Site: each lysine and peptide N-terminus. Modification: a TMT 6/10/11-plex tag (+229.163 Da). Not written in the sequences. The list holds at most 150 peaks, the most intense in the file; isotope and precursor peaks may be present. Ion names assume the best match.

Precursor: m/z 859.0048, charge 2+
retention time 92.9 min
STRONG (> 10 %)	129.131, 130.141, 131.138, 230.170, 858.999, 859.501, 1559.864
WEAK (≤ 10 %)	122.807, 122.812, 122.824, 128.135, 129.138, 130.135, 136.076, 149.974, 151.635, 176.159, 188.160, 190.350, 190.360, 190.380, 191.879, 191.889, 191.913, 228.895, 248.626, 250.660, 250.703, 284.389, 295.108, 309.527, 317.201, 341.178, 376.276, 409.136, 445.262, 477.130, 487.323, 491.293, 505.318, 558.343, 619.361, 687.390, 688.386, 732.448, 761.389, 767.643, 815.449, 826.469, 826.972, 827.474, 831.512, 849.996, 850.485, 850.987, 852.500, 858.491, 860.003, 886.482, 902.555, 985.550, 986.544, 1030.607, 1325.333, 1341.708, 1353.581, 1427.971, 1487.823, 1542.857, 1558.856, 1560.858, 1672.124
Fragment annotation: 376.276 is y_1 +K | 505.318 is y_2 +E | 619.361 is y_3 +N | 732.448 is y_4 +I | 831.512 is y_5 +V | 902.555 is y_6 +A | 1030.607 is y_7 +Q | 317.201 is b_1 +S | 445.262 is b_2 +Q | 558.343 is b_3 +L | 687.390 is b_4 +E | 815.449 is b_5 +Q | 886.482 is b_6 +A | 985.550 is b_7 +V | 1341.708 is b_10 +INE | 858.491 is a_6 | 849.996 is precursor-H2O++ | 850.485 is precursor-NH3++ | 858.999 is precursor++ | 230.170 is intact tag | 128.135 is reporter ion | 129.131 is reporter ion | 129.138 is reporter ion | 130.135 is reporter ion | 130.141 is reporter ion | 131.138 is reporter ion | 850.987 is precursor-NH3++ M+1 | 859.501 is precursor++ M+1 | 860.003 is precursor++ M+2 | 986.544 is b_7 M+1
Proposed sequence: SQLEQAVINEK
Estimated probability: 0.99
Other possibilities: none
Chemical formula: C69[13C]8H131N17[15N]2O24; Theoretical neutral mass: 1715.9823 Da; Intensity explained: 68%; Backbone bonds with an ion: 10 of 10; Source protein: Phenylalanine--tRNA ligase alpha subunit (pheS, A0AAP8LWM8); Species: Lacticaseibacillus rhamnosus; Neutral mass: 1715.995 Da; Residues the ladder does not order: none

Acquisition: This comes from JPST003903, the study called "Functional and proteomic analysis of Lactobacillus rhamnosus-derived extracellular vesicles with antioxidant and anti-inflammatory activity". The biological source of the sample is Lacticaseibacillus rhamnosus. Digestion was done with trypsin. These are HCD spectra.